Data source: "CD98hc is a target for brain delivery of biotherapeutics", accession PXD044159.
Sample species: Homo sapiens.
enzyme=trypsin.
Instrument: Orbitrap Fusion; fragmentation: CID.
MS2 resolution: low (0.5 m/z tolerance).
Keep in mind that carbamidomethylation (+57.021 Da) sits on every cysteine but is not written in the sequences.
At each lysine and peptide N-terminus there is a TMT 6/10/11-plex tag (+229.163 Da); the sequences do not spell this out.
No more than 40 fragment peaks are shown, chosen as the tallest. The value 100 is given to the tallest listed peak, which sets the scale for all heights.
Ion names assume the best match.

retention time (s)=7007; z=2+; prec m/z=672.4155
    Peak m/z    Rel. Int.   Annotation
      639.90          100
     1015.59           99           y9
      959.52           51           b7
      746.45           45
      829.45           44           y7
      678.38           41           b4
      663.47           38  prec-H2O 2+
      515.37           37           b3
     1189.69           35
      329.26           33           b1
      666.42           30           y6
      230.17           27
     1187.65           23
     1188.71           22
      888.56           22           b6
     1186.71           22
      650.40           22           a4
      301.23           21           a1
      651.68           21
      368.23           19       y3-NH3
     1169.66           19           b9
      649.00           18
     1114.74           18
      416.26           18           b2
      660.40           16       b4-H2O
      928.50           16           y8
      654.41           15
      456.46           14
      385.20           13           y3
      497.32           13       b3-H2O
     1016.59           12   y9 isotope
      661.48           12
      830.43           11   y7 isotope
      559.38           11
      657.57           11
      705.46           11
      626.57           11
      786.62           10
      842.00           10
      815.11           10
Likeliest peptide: VSVYPLAPLR
Estimated probability: 0.99
Calculated mass: 1342.8176 Da; Protein match: Nuclear exosome regulator NRDE2 (NRDE2, Q9H7Z3); Residues: 975-984; Neutral mass: 1342.816 Da